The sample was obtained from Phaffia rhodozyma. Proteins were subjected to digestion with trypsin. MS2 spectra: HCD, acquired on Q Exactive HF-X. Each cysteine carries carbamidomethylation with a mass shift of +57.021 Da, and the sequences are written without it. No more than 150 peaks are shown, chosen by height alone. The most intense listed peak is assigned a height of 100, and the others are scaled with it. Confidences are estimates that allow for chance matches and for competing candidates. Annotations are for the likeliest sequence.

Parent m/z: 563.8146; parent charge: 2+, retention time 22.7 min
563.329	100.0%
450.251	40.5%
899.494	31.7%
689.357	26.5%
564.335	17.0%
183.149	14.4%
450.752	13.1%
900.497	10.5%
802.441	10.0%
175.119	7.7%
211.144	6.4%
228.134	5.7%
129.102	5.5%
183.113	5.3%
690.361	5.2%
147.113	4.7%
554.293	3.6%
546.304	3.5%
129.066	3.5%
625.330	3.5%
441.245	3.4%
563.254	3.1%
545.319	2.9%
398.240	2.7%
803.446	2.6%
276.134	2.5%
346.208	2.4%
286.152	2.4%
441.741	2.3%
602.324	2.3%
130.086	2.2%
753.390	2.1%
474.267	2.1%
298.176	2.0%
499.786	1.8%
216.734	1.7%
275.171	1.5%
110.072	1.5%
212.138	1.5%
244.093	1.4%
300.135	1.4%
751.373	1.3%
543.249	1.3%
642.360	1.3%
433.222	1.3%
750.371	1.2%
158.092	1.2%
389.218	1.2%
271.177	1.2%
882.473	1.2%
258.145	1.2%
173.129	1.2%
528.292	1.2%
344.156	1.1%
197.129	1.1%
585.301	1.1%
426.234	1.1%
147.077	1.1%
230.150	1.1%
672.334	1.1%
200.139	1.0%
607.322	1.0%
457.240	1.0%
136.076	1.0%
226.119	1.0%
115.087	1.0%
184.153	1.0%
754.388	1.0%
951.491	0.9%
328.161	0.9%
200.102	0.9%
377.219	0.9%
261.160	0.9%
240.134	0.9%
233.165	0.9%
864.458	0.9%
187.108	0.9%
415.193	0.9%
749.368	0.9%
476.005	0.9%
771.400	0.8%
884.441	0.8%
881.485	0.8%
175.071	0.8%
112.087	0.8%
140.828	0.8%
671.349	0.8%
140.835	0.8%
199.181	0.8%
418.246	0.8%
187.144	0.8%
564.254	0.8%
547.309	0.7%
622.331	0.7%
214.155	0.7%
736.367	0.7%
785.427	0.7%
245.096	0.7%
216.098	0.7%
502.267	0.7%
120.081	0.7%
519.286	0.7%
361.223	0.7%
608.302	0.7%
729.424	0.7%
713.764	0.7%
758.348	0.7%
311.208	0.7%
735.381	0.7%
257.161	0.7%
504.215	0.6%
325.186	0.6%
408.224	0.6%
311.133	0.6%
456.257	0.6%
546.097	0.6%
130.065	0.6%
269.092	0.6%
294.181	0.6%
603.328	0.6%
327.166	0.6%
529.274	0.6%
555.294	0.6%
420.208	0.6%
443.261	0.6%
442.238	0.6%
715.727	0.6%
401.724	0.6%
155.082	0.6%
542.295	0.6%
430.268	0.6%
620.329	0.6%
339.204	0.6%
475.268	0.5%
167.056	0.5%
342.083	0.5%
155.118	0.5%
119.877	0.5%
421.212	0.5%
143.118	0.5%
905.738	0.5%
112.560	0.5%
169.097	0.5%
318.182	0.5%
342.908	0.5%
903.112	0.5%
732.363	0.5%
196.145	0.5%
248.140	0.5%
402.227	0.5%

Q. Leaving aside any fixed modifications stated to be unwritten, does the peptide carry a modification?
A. Modifications to report: none.

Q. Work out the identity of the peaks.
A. 129.066 b2, 129.102 y1-H2O, 130.086 y1-NH3, 147.113 y1, 183.149 PL-CO internal, 184.153 PL-CO internal isotope, 197.129 VP internal, 200.102 QA internal, 200.139 a3, 211.144 PL internal, 216.098 SQ internal, 228.134 b3, 257.161 y2-H2O, 258.145 y2-NH3, 275.171 y2, 298.176 PLS internal, 325.186 b4, 328.161 QQA internal, 344.156 SQQ internal, 346.208 y3, 401.724 y7++, 402.227 y7++ isotope, 415.193 SQQA internal, 426.234 PLSQ internal, 441.245 y8-H2O++, 441.741 y8-NH3++, 450.251 y8++, 450.752 y8++ isotope, 456.257 y4-H2O, 457.240 y4-NH3, 474.267 y4, 475.268 y4 isotope, 499.786 y9++, 554.293 PLSQQ internal, 555.294 PLSQQ internal isotope, 585.301 y5-NH3, 602.324 y5, 603.328 y5 isotope, 625.330 PLSQQA internal, 671.349 y6-H2O, 672.334 y6-NH3, 689.357 y6, 690.361 y6 isotope, 802.441 y7, 803.446 y7 isotope, 881.485 y8-H2O, 882.473 y8-NH3, 899.494 y8, 900.497 y8 isotope

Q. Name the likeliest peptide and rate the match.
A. GAVPLSQQAQK
Est. probability: 99%
Other contenders: -